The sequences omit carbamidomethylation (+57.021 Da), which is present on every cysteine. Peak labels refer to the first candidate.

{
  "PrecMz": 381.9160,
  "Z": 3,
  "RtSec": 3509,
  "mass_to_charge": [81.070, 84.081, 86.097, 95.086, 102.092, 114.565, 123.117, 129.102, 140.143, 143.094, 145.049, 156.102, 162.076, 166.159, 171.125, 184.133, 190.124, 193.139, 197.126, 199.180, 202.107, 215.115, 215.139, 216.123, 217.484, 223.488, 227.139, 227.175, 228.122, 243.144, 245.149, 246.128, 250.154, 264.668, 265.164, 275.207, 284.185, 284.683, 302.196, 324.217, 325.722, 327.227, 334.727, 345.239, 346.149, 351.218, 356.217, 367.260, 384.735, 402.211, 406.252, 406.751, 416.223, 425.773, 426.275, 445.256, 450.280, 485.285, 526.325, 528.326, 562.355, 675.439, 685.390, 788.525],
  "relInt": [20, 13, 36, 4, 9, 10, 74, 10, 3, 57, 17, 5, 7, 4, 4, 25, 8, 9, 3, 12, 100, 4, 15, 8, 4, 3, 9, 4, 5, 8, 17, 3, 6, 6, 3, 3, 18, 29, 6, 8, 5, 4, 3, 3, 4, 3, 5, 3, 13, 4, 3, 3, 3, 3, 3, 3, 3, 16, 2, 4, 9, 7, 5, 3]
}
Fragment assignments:
imm. K-NH3 84.081
imm. L/I 86.097
y1-H2O 129.102
a2 199.180
b2 227.175
y2 275.207
b3 356.217
y8-H2O 2+ 450.280
y5 562.355
y6 675.439
y7 788.525
Plausible peptides:
1. ILEIISSLKK, probability 0.90
PTMs: none
Elemental formula: C53H98N12O15
Monoisotopic mass: 1142.7275 Da
Precursor mass error: -1.1 ppm
Matched intensity: 15%
Bonds covered: 5 of 9
Protein: Beta-hexosaminidase subunit beta (Hexb, P20060)
Residues: 370-379
Species: Mus musculus
Precursor neutral mass: 1142.726 Da
Stretches of unproven order: S6-L8

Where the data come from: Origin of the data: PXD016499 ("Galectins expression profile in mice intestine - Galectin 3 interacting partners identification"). Origin (species): Mus musculus. Conditions of this sample: strain: C57BL/6; material: jejunum enterocytes. The peptides come from proteins digested with trypsin. Fragmentation mode: HCD.